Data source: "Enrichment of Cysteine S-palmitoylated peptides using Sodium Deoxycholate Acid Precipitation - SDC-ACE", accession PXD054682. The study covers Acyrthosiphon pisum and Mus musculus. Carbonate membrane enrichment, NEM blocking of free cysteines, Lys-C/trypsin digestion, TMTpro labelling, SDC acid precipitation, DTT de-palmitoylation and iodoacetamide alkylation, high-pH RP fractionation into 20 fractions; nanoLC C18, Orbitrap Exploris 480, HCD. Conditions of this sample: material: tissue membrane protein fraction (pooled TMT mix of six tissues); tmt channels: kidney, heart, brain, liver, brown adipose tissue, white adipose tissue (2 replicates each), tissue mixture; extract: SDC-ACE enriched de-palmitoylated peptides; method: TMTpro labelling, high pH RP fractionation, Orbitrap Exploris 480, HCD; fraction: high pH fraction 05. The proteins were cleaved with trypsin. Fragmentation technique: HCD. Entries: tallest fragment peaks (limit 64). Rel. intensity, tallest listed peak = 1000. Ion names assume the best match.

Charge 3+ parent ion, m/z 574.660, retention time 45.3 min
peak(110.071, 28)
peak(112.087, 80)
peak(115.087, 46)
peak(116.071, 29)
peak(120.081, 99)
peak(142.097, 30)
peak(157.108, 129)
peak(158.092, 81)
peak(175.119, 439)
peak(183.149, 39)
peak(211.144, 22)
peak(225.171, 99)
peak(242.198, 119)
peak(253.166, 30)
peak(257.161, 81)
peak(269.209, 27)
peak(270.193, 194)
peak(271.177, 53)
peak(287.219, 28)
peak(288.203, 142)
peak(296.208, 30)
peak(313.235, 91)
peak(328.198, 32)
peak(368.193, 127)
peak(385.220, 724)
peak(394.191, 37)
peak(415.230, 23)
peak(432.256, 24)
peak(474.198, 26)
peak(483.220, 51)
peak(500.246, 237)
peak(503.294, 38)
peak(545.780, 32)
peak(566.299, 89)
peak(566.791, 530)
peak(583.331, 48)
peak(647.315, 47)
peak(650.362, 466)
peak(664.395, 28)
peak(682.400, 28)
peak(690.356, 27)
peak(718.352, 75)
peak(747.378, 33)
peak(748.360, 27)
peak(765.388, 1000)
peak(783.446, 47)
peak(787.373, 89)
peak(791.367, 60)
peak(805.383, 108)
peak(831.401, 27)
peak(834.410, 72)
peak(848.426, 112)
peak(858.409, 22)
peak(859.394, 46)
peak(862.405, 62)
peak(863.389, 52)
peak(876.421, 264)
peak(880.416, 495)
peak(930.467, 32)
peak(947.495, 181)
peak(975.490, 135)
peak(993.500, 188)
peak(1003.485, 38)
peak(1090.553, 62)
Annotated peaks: y1 (175.12); y5 (583.33); y6 (682.40); y7 (783.45); b4 (664.40); y1-18 (157.11); y1-17 (158.09); y5-17 (566.30); immonium H (110.07); immonium R-17 (112.09); immonium F (120.08)
Assignment: K(+304.21)GSSFQTVSALHR
How sure: tentative, 60%
Runners-up: (+304.21)-KGSSFQTVSALHR (doubtful, 15%)
Localization is not certain.
Measured neutral mass: 1720.958 Da